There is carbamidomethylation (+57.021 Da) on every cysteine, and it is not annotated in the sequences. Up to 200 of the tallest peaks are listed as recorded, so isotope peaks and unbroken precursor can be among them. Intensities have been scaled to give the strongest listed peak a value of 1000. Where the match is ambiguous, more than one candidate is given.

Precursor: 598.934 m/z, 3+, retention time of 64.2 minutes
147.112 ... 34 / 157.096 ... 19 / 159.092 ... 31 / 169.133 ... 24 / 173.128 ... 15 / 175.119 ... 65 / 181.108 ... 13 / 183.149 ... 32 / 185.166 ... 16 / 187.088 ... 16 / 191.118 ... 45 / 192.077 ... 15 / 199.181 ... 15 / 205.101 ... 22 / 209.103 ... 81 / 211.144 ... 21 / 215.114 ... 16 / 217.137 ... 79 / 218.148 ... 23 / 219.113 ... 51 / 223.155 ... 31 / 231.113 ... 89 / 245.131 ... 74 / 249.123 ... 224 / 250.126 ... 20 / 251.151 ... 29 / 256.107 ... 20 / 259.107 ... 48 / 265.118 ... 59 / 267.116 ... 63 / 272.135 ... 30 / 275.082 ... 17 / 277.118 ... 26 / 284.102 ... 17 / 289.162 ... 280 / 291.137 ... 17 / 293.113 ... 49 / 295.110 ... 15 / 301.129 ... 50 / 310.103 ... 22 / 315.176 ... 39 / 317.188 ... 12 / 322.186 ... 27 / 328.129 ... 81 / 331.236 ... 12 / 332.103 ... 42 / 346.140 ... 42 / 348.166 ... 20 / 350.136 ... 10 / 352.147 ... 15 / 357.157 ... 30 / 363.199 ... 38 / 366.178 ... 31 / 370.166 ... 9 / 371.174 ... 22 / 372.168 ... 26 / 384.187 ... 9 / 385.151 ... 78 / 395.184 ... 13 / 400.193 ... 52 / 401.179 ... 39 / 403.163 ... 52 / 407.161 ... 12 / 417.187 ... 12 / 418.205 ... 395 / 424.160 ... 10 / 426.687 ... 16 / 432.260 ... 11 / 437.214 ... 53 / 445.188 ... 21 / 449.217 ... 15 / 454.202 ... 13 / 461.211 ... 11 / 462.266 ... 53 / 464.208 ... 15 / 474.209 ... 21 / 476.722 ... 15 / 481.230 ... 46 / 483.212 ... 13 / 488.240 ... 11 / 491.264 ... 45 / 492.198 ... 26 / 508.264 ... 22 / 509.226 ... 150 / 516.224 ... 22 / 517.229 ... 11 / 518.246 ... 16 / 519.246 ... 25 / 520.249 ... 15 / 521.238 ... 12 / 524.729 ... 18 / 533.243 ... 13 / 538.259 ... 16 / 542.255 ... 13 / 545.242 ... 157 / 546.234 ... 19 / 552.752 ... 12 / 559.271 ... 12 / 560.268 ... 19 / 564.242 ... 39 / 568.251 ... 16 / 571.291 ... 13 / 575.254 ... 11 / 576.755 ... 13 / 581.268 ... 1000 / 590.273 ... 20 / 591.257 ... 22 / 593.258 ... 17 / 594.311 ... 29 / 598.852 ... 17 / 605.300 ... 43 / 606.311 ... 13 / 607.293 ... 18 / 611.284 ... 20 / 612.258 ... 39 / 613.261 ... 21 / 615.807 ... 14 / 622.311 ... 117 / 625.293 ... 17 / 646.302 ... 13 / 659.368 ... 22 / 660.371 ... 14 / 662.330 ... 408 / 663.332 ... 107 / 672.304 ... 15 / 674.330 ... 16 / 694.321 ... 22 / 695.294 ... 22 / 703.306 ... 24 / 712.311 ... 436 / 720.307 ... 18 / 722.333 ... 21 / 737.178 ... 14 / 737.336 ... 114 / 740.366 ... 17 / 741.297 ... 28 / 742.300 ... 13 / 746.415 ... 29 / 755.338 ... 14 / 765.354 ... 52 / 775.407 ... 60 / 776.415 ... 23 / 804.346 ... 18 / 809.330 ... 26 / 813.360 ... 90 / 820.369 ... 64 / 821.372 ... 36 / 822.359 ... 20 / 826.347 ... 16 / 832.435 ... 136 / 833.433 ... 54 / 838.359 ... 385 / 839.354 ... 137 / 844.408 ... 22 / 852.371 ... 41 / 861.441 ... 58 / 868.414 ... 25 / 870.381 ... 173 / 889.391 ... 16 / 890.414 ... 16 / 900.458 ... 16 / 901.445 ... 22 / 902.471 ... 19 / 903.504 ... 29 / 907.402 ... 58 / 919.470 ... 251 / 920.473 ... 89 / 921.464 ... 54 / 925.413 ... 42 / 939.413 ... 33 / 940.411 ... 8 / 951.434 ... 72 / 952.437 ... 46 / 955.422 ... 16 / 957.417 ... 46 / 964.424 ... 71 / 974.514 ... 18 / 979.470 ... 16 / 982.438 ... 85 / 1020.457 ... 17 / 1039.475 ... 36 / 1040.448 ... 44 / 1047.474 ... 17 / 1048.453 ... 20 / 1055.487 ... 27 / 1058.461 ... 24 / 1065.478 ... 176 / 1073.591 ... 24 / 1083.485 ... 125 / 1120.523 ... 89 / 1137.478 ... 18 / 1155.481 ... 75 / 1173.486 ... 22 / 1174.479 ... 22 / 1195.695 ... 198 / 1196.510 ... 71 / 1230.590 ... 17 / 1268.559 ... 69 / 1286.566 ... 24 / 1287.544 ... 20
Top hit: NWAHIDTSGTMYEGGR
P(correct): 99%
Mods: none
Molecular formula: C76H111N23O26S
Share of listed intensity explained: 48%
Annotated peaks: 581.268 (y5); 712.311 (y6); 418.205 (y4); 289.162 (y3); 1065.478 (b10-H2O); 870.381 (y8); 509.226 (b4); 1083.485 (b10); 622.311 (b5); 737.336 (b6); 813.360 (y7); 982.438 (b9); 209.103 (internal AH); 1155.481 (y11-H2O); 964.424 (b9-H2O); 1196.510 (b11-H2O); 1268.559 (y12-H2O); 175.119 (y1); 820.369 (b7-H2O); 267.116 (internal MY-CO); 265.118 (internal YE-CO); 907.402 (b8-H2O); 437.214 (internal AHID); 400.193 (y4-H2O); 301.129 (b2); 293.113 (internal YE); 957.417 (y9); 481.230 (a4); 1040.448 (y10-H2O); 925.413 (b8); 852.371 (y8-H2O); 401.179 (y4-NH3); 564.242 (y5-NH3); 821.372 (b7-H2O 13C); 223.155 (internal HI-CO); 159.092 (immonium W); 366.178 (internal HID); 272.135 (y3-NH3); 251.151 (internal HI); 594.311 (a5); 1055.487 (a10); 322.186 (internal AHI); 492.198 (b4-NH3); 372.168 (b3); 703.306 (y13-H2O++); 1058.461 (y10); 1286.566 (y12); 1174.479 (y11 13C); 508.264 (internal WAHI); 1173.486 (y11); 720.307 (b6-NH3); 291.137 (y5++); 284.102 (b2-NH3); 593.258 (p-NH3+++); 215.114 (y2-NH3); 426.687 (y8-H2O++); 295.110 (internal MY); 454.202 (b8-H2O++); 395.184 (internal WAH); 483.212 (b9-NH3++); 181.108 (internal AH-CO); 533.243 (b10-H2O++); 350.136 (internal YEG)
Apparently also in the isolation window: EFSGLGNCLAK, charge 2, m/z 598.29; its peaks: 147.112 (y1); 218.148 (y2); 277.118 (b2); 331.236 (y3); 491.264 (y4); 662.330 (y6); 832.435 (y8); 919.470 (y9)

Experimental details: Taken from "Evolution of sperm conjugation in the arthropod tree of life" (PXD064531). Sample conditions: organism: Cuerna striata; material: spermatostyles (pooled from several males); extract: SDS-PAGE gel slice, in-gel tryptic digest; fraction: gel slice 4. Protein digestion was performed with trypsin. MS/MS acquired on Orbitrap Fusion Lumos.